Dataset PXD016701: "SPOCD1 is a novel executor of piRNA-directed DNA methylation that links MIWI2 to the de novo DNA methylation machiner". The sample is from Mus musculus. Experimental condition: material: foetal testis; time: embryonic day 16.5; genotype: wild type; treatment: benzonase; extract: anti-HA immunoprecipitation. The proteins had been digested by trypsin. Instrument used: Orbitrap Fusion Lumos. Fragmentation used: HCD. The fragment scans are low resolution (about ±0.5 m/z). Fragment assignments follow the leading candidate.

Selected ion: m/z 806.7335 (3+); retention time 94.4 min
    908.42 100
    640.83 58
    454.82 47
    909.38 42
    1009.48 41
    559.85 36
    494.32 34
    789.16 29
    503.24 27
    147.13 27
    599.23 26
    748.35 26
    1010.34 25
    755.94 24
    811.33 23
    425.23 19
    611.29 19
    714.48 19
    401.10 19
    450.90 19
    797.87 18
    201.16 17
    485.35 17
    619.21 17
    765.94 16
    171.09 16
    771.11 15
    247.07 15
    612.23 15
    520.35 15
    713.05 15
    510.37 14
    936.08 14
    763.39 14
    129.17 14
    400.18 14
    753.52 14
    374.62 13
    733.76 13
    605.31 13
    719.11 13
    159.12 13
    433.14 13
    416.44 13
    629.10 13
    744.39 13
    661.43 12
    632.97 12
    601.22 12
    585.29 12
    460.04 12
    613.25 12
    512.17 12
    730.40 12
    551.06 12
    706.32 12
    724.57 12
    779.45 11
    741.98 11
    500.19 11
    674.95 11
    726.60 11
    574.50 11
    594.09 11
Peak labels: 147.13 = y1; 374.62 = b7++; 425.23 = b8++; 454.82 = y7++; 500.19 = y3; 512.17 = b10++; 559.85 = b11-H2O++; 599.23 = y4; 619.21 = b6; 741.98 = y13++; 748.35 = b7; 755.94 = b15++; 811.33 = y6; 908.42 = y7; 909.38 = y7 M+1; 1009.48 = y8; 1010.34 = y8 M+1
Candidates, best first:
#1 HPDAVVETSSLSSVTPPDVW(kyn)YK, fairly confident
Mods: oxidation to kynurenine on W20 | Theoretical neutral mass: 2417.1751 Da | Mass error: +1.5 ppm | Share of listed intensity explained: 40% | Backbone bonds with an ion: 11 of 21 | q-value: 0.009 | Protein: Protein strawberry notch homolog 1 (Sbno1, Q689Z5) | Protein's organism: Mus musculus | Precursor neutral mass: 2417.179 Da | Residues the ladder does not order: H1-V6, L11-V14, P17-D18, W20-Y21